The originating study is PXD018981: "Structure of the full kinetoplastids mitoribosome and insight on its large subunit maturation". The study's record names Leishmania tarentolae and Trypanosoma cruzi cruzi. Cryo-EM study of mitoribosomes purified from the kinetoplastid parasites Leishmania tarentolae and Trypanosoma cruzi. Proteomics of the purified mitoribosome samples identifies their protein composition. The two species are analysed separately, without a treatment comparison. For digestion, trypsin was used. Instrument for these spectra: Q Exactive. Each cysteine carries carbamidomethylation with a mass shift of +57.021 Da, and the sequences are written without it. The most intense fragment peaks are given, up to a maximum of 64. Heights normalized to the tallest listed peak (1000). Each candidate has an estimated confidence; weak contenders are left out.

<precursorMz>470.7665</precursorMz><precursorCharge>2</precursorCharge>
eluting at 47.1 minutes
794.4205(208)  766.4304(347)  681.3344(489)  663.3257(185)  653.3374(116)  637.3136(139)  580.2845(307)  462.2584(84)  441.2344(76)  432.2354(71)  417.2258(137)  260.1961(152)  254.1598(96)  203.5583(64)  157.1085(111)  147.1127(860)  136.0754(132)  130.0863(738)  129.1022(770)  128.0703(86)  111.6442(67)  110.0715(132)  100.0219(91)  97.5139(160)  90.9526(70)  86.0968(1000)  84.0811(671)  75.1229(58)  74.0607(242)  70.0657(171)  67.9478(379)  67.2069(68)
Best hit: RPYYTLK
Confidence: secure
Alternative assignments: n/a
PTMs: none
Calculated mass: 939.5178 Da
Explained intensity: 77%
Cleavages seen: 5 of 6
Observed mass: 939.518 Da
Annotation:
794.4205(208)(b6+)  766.4304(347)(unknown)  681.3344(489)(b5+)  663.3257(185)(b5-H2O+)  653.3374(116)(a5+)  637.3136(139)(unknown)  580.2845(307)(b4+)  462.2584(84)(prec-NH3++)  441.2344(76)(unknown)  432.2354(71)(unknown)  417.2258(137)(b3+)  260.1961(152)(y2+)  254.1598(96)(b2+)  203.5583(64)(unknown)  157.1085(111)(unknown)  147.1127(860)(y1+)  136.0754(132)(imm Y)  130.0863(738)(y1-NH3+)  129.1022(770)(y1-H2O+)  128.0703(86)(unknown)  111.6442(67)(unknown)  110.0715(132)(unknown)  100.0219(91)(unknown)  97.5139(160)(unknown)  90.9526(70)(unknown)  86.0968(1000)(imm L/I)  84.0811(671)(imm K-NH3)  75.1229(58)(unknown)  74.0607(242)(imm T)  70.0657(171)(imm P)  67.9478(379)(unknown)  67.2069(68)(unknown)